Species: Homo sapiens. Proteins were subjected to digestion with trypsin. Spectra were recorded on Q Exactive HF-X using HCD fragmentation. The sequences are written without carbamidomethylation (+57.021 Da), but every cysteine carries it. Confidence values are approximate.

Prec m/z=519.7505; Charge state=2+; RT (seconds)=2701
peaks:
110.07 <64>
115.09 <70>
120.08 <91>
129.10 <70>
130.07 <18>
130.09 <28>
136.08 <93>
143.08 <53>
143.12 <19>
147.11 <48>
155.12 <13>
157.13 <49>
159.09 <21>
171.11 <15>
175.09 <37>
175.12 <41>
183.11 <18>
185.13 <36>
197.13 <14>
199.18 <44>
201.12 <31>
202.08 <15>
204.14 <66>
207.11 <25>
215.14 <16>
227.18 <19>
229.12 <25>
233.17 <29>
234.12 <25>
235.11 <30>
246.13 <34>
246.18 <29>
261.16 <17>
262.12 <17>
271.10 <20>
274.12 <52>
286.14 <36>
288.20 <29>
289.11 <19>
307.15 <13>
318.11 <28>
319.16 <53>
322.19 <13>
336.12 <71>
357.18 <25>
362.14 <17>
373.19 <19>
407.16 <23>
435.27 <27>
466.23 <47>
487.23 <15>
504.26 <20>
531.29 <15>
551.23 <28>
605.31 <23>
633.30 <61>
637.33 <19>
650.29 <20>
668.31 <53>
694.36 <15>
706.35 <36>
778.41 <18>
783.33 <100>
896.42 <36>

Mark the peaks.
115.09 [a2+] | 120.08 [immonium F] | 129.10 [y1-H2O+] | 130.09 [y1-NH3+] | 143.08 [b2+] | 147.11 [y1+] | 159.09 [immonium W] | 204.14 [y2+] | 319.16 [y3+] | 466.23 [y4+] | 650.29 [y5-H2O+] | 668.31 [y5+] | 783.33 [y6+] | 896.42 [y7+]

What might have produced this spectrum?
AAIDW(+15.99)FDGK, probability 90%

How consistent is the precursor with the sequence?
Calculation gives m/z 519.7482, hence an error of +4.5 ppm.

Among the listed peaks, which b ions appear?
b2.

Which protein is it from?
RNA-binding protein FUS (FUS, P35637), residues 349 to 357; it is shared, with other genes numbering 1.

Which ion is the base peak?
m/z: 783.33 | Ion: y6+ | Description: the last 6 residues (DWFDGK), charge 1+